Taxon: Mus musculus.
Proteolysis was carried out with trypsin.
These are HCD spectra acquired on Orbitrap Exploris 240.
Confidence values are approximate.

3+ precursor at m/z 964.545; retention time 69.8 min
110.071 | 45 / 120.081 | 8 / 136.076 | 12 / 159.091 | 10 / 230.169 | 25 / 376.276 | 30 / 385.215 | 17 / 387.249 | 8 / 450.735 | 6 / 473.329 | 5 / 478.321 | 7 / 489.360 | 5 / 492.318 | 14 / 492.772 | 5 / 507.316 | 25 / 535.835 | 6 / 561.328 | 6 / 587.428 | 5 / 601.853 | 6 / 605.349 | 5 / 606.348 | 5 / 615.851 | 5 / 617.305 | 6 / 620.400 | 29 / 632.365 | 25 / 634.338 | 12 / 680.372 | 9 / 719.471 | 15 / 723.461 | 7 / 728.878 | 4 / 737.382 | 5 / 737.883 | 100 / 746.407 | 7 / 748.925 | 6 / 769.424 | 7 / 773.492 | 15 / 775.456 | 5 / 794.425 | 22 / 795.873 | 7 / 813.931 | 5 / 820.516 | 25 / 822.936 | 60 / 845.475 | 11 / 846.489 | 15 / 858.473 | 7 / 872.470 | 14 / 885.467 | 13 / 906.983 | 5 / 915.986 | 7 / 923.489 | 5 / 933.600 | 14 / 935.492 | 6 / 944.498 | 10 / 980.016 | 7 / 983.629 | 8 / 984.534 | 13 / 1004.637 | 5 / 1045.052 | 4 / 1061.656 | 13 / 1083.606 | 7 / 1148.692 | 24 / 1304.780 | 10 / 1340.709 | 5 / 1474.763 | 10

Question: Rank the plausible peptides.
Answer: {"(tmt)-K(tmt)GEPISC(cam)EDLGVSGALTVLMK(tmt)": "secure, 99%"}

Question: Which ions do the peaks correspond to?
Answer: 376.28 y1; 507.32 y2; 620.40 y3; 719.47 y4; 820.52 y5; 933.60 y6; 1004.64 y7; 1061.66 y8; 1148.69 y9; 1304.78 y11; 587.43 b1; 773.49 b3; 387.25 b3++; 983.63 b5; 492.32 b5++; 535.84 b6++; 615.85 b7++; 680.37 b8++; 1474.76 b9; 737.88 b9++; 794.43 b10++; 822.94 b11++; 872.47 b12++; 915.99 b13++; 944.50 b14++; 980.02 b15++; 728.88 b9-H2O++; 813.93 b11-H2O++; 906.98 b13-H2O++; 935.49 b14-H2O++; 230.17 intact tag

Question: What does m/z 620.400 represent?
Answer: Identity of m/z 620.400: y3 - the last 3 residues (LMK), charge 1+.